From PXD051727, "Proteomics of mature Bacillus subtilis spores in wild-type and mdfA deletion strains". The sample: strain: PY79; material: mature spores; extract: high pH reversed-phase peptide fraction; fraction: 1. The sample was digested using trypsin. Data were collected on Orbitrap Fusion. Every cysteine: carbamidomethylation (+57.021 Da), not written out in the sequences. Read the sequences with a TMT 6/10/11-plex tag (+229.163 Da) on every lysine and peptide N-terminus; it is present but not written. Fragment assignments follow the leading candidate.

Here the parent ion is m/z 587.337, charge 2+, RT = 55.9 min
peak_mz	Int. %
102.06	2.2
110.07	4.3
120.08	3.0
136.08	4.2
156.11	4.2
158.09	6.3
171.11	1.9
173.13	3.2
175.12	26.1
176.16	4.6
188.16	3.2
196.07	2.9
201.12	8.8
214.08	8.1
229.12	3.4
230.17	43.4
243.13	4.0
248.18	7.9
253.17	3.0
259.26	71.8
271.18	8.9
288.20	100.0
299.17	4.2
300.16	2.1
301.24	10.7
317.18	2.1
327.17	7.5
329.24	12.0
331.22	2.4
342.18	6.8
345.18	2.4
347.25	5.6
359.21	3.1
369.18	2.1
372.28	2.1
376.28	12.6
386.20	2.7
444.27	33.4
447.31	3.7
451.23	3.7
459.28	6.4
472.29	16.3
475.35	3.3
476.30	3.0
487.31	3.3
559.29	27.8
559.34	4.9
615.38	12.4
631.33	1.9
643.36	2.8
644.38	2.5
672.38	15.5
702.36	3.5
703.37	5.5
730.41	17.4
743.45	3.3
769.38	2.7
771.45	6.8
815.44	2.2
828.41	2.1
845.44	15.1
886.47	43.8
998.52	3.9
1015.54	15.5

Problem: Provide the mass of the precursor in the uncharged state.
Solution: Computed: 1172.659 Da. Method: (m/z − 1.00728) × 2.

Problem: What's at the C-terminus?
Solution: The residue is arginine (R).

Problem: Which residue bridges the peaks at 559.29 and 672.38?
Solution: For a gap of 113.09, the match is leucine or isoleucine (L/I), with residue mass 113.08.

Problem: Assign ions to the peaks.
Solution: 175.12: y1 +R; 288.20: y2 +L; 615.38: y5 +IVD; 730.41: y6 +D; 845.44: y7 +N[+0.9840]; 329.24: b1 +V; 444.27: b2 +N[+0.9840]; 559.29: b3 +D; 672.38: b4 +I; 771.45: b5 +V; 886.47: b6 +D; 158.09: y1-NH3; 271.18: y2-NH3; 386.20: y3-NH3; 828.41: y7-NH3; 301.24: a1; 644.38: a4; 743.45: a5; 201.12: internal DI-CO; 229.12: internal DI; 230.17: cleaved tag

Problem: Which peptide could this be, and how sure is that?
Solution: VN[+0.9840]DIVDLR
Posterior probability: 0.99

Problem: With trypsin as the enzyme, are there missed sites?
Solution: No site was missed.

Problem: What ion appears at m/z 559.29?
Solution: mz=559.29; ion=b3; description=the first 3 residues (VND), charge 1+